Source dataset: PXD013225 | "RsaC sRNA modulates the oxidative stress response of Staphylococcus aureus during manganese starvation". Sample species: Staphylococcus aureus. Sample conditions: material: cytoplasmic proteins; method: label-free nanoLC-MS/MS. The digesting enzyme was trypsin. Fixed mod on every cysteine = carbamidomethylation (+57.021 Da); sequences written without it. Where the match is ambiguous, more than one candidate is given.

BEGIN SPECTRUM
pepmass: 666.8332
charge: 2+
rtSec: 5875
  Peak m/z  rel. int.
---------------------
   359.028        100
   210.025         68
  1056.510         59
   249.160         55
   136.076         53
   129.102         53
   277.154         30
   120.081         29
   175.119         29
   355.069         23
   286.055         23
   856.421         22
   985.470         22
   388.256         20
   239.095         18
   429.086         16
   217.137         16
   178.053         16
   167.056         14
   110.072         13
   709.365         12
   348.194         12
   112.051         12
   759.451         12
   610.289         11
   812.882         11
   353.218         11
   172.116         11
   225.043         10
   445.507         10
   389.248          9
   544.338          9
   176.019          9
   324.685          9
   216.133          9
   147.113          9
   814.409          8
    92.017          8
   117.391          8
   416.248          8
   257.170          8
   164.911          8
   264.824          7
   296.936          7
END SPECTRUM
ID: LYAEFENYKR
Confidence in the match: 99%
Elemental formula: C62H89N15O18
Monoisotopic mass: 1331.6510 Da
Precursor mass error: +0.6 ppm
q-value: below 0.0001
Protein's organism: Staphylococcus aureus
Fragment assignments: 175.12 [y1], 709.37 [y5], 856.42 [y6], 985.47 [y7], 1056.51 [y8], 610.29 [y9 2+], 277.15 [b2], 348.19 [b3], 249.16 [a2], 120.08 [immonium F], 136.08 [immonium Y]